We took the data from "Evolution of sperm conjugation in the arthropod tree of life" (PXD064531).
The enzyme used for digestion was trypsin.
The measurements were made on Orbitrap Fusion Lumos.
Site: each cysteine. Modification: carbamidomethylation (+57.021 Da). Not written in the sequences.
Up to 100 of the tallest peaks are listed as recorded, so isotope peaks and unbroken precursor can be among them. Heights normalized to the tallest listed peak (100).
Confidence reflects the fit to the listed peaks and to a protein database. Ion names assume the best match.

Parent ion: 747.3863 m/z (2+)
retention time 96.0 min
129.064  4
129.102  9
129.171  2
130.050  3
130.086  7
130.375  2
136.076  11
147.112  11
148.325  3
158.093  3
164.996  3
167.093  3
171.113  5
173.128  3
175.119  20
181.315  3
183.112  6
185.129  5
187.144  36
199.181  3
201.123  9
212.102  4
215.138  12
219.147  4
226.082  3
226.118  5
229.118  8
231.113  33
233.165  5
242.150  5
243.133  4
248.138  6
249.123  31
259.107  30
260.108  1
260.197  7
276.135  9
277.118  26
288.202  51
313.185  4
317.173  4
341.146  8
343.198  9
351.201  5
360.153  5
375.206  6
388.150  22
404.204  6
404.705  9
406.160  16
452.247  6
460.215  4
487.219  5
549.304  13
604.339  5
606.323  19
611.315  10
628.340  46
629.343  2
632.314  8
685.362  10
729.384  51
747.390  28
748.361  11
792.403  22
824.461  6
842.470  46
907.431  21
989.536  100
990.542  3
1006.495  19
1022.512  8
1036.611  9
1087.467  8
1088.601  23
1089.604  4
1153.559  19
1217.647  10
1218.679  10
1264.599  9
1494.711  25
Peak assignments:
175.119: y1
288.202: y2
628.340: y5
729.384: y6
842.470: y7
989.536: y8
1088.601: y9
1217.647: y10
277.118: b2
406.160: b3
158.093: y1-NH3
611.315: y5-NH3
824.461: y7-H2O
259.107: b2-H2O
388.150: b3-H2O
487.219: b4-H2O
249.123: a2
187.144: int(LT-CO)
201.123: int(EV-CO)
215.138: int(LT)
226.118: int(PQ)
229.118: int(EV)
341.146: int(PQD)
260.108: b2-H2O iso1
629.343: y5 iso1
990.542: y8 iso1
1089.604: y9 iso1
Top hit: EFEVFLTPQDIR (99%)
Molecular formula: C69H104N16O21 | Precursor mass error: +1.2 ppm | Explained intensity: 56% | Bond coverage: 8 of 11 | Measured neutral mass: 1492.758 Da | Order not shown by the fragments: E1-F2, P8-D10